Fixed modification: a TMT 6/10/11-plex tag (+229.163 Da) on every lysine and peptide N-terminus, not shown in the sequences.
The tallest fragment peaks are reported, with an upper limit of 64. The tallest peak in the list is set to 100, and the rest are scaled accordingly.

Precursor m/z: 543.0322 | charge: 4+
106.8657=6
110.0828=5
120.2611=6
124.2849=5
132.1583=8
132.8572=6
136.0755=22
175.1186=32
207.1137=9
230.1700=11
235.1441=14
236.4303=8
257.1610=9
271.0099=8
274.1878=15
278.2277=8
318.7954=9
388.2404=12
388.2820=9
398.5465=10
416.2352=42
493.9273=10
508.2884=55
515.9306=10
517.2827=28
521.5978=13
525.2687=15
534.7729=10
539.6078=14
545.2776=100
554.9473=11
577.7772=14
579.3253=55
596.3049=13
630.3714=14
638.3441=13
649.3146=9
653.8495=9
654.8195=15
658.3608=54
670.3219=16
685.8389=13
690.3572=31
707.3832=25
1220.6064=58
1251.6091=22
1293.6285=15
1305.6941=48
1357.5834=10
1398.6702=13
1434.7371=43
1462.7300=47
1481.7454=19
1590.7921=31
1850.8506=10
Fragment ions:
y1 +R 175.1186
y2 +V 274.1878
y4 +AY 508.2884
y5 +A 579.3253
y6 +Q 707.3832
y12 1398.6702
b2 +GE 416.2352
b3 +E 545.2776
b4 +L 658.3608
b11 1462.7300
b12 +Q 1590.7921
y2-NH3 257.1610
y6-NH3 690.3572
y11-H2O 1293.6285
a2 388.2404
a3 517.2827
a11 1434.7371
immonium Y 136.0755
cleaved tag 230.1700
Putative peptide: GEELLSPLNLEQAAYVR, carrying a calcium ion in place of two protons (+37.947 Da) at an undetermined site (highly likely)

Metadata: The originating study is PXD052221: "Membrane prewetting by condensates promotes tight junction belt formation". Sample: Canis lupus familiaris. The sample: strain: MDCK-II. Proteins were digested with trypsin. Acquisition instrument: Orbitrap Fusion Lumos.